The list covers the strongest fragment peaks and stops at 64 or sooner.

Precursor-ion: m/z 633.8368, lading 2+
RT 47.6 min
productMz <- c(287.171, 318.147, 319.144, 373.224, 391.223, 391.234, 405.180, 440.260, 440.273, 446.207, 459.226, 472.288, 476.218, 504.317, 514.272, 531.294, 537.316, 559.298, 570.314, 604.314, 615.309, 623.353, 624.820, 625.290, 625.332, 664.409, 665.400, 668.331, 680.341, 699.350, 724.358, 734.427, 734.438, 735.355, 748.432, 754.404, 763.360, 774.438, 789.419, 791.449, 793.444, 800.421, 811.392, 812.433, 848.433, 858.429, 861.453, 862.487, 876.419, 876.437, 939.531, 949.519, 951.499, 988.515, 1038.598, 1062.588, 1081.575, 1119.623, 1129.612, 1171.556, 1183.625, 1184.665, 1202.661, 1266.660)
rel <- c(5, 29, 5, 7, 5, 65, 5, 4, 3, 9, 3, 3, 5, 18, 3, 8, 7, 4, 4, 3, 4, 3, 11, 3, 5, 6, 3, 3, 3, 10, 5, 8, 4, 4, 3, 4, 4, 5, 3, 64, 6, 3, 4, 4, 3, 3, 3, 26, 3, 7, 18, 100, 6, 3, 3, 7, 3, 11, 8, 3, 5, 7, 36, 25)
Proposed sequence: M[Oxidation]GISAGVMLPFK, 0.99
Formula: C57H95N13O15S2; Theoretical neutral mass: 1265.6512 Da; Mass error: +6.2 ppm; Intensity explained: 60%; Protein match: Aromatic hydrocarbon degradation protein (D1632_07930, A0A3M7LC37); Organism: Chryseobacterium nematophagum; Precursor neutral mass: 1265.659 Da
Fragment assignments: 391.234 [y3]; 504.317 [y4]; 734.427 [y6]; 791.449 [y7]; 862.487 [y8]; 949.519 [y9]; 1119.623 [y11]; 318.147 [b3]; 405.180 [b4]; 476.218 [b5]; 876.437 [b9]; 373.224 [y3-H2O]; 699.350 [b8-CH4SO]; 812.433 [b9-CH4SO]; 858.429 [b9-H2O]; 848.433 [a9]; 1266.660 [prec]

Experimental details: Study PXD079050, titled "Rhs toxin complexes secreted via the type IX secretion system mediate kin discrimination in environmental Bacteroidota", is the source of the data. Organism of origin: Chryseobacterium nematophagum. Sample details: material: culture supernatant (secreted proteins); time: overnight culture; extract: TCA precipitation. enzyme=trypsin. Spectrometer: timsTOF HT.